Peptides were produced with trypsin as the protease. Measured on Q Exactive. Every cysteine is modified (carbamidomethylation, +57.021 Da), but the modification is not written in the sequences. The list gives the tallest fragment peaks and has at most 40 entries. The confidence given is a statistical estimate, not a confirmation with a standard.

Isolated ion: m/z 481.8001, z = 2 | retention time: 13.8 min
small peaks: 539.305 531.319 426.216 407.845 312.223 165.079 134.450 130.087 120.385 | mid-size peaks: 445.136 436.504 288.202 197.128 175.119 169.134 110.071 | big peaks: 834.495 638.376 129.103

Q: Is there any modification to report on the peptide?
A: None to report.

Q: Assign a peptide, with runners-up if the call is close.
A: KPVVIHNR [99%]

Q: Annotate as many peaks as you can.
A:
110.07	H immonium
169.13	internal PV-CO
175.12	y1
197.13	internal PV
539.31	y4
638.38	y5
834.50	y7